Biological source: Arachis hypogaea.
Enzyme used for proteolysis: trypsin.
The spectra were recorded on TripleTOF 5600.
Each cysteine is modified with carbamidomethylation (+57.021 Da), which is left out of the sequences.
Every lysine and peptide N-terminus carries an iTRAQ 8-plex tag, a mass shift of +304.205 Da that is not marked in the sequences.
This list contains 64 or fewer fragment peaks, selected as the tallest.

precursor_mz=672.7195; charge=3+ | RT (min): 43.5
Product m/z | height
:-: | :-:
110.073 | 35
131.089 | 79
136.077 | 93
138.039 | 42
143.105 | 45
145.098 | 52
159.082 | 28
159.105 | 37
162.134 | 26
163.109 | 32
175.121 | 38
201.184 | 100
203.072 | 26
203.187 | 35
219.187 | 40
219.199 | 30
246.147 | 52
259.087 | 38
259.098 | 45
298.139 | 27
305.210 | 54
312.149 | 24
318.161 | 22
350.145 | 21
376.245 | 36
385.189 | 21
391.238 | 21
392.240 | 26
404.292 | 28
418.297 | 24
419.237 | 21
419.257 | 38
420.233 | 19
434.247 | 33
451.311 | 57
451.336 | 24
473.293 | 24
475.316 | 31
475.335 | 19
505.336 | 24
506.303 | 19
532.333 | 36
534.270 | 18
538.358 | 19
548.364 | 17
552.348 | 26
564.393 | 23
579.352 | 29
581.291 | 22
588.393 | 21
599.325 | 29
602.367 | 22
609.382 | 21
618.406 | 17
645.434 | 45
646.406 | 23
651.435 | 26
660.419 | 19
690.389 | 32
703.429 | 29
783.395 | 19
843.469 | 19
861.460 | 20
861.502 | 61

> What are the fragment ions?
- 451.311: y1
- 564.393: y2
- 651.435: y3
- 376.245: b1
- 475.316: b2
- 588.393: b3
- 703.429: b4
- 861.502: b6
- 843.469: b6-H2O
- 136.077: Imm-Y
- 305.210: whole tag

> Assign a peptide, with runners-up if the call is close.
* AVIDSAYEVISLK 99%

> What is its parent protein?
L-lactate dehydrogenase (Ahy_A01g002839, A0A445ERK3), residues 250 to 262; it is shared, with other genes numbering 1.

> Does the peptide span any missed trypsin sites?
Count: 0.